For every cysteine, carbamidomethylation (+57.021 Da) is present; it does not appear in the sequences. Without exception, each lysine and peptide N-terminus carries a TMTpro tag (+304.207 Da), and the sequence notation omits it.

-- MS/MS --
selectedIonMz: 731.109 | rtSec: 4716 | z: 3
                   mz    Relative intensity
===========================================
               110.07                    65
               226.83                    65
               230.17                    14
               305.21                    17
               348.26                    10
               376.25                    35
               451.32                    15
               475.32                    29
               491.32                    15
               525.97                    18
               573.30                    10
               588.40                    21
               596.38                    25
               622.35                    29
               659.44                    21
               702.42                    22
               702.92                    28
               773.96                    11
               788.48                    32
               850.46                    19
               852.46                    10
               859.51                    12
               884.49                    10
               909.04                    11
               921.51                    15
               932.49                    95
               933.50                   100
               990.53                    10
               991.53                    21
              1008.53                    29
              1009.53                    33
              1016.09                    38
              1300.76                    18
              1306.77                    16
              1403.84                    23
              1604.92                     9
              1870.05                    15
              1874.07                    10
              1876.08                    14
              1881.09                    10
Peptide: AVLAEPDKNLLLMR [0.99]
Molecular formula: C86[13C]14H173N21[15N]4O26S
Theoretical neutral mass: 2190.3055 Da
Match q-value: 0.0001
Source protein: Putative signal peptide protein (Bd2809, Q6MJG8)
Residues: 90-103
Organism: Bdellovibrio bacteriovorus
Annotated peaks: 376.25 [b1]; 788.48 [b5]; 475.32 [b2]; 702.92 [y9^2+i]; 596.38 [y7^2]; 1403.84 [y9]; 702.42 [y9^2]; 588.40 [b3]; 659.44 [b4]; 305.21 [intact tag]; 1306.77 [y8]; 773.96 [b9^2]; 348.26 [a1]
Apparently also in the isolation window: SVMIDASHLPFAQNISR (3+), giving 491.32 [b2]; 622.35 [b3]; 850.46 [b5]; 921.51 [b6]; 932.49 [y8]; 1008.53 [b7]

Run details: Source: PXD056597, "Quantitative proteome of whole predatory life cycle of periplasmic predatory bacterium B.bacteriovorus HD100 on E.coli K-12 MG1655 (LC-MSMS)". Species: Bdellovibrio bacteriovorus HD100. Experimental condition: strain: HD100 and K-12 MG1655; material: cell pellet; genotype: wild type; medium: Ca/HEPES buffer. Proteolysis was carried out with trypsin. Spectra from Orbitrap Fusion Lumos.